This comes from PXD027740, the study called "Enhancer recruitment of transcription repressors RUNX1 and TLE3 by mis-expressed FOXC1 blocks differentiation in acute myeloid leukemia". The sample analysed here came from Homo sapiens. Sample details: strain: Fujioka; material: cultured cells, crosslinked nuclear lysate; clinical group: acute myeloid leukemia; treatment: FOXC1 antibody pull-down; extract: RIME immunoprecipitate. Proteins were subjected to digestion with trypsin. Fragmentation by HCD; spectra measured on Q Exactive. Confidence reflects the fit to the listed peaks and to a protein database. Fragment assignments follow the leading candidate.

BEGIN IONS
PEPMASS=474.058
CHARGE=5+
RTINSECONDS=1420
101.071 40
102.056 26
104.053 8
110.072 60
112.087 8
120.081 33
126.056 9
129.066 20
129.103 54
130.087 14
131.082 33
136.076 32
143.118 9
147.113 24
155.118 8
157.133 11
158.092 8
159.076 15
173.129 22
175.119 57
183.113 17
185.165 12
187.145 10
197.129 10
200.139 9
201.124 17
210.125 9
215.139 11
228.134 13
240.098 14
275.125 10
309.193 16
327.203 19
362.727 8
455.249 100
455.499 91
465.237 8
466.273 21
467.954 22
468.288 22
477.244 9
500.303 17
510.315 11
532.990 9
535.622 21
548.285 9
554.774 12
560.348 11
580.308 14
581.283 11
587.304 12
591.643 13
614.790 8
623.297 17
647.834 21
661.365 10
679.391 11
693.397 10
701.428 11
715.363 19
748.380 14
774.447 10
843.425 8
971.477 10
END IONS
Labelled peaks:
ion	m/z
Imm-H	110.072
y1	175.119
a1	101.071
Imm-F	120.081
b3	327.203
y5	715.363
y9++	623.297
b3-H2O	309.193
b2	228.134
y8++	554.774
y4	587.304
y7	971.477
a2	200.139
b2-H2O	210.125
y11+++	477.244
y6	843.425
Imm-R-NH3	112.087
y1-NH3	158.092
y9-NH3++	614.790
Likeliest peptide: QVVIQQQIAIHHQQQFQHR
Est. probability: 0.99
Mods: none | Elemental formula: C104H164N36O28 | Theoretical neutral mass: 2365.2516 Da | Source protein: Polyhomeotic-like protein 1 (PHC1, P78364) | Species: Homo sapiens
Further peaks fit a co-eluting peptide: RVYEILR [z=2] - b4 548.285, b5 661.365, y5 693.397, b6 774.447